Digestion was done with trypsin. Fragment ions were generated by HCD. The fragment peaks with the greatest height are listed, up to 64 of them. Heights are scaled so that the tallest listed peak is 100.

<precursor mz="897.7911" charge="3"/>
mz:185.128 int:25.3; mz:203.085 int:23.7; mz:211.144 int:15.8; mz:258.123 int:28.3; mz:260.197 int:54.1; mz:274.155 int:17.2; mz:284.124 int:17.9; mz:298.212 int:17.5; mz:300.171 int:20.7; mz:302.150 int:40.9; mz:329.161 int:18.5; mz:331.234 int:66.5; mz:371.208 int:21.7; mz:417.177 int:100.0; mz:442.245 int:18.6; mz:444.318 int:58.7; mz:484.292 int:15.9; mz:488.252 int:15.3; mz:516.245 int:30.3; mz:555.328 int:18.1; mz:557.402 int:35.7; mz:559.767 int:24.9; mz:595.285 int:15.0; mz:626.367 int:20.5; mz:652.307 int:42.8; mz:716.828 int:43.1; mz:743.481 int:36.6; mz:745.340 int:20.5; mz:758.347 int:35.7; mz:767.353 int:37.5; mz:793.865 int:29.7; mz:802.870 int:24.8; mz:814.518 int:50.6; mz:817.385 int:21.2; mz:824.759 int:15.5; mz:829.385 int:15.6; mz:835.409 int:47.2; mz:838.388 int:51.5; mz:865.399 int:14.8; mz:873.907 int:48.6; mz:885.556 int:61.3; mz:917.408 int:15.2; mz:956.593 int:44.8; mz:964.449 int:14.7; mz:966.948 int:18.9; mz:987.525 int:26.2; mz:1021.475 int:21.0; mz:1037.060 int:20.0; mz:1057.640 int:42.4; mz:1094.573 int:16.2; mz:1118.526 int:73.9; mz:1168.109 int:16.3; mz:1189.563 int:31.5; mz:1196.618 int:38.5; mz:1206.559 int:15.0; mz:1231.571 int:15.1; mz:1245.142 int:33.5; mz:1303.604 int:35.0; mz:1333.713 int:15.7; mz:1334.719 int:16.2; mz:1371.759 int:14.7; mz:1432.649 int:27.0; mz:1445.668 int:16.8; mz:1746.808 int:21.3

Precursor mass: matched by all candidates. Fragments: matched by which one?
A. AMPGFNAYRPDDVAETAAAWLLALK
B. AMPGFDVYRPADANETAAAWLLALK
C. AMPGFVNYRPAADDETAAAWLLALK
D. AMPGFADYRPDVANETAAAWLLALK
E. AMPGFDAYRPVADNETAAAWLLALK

B = AMPGFDVYRPADANETAAAWLLALK. The counts of b and y ions that match are 14 for A, 17 for B, 14 for C, 15 for D and 15 for E.

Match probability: 99%
Fragment annotation:
  417.177 int(PGFD)
  331.234 y3
  885.556 y8
  444.318 y4
  260.197 y2
  814.518 y7
  956.593 y9
  1057.640 y10
  302.150 int(PGF)
  1196.618 y22++
  743.481 y6
  557.402 y5
  1245.142 y23++
  516.245 int(PGFDV)
  987.525 y18++
  203.085 b2
  371.208 int(AWL)
  1037.060 y19++
  442.245 int(AAWL)
  329.161 int(AAW)
  284.124 int(PAD)
  298.212 int(LLA)
  1168.109 y21++
  1094.573 y20++
  484.292 int(AWLL)
  1371.759 y13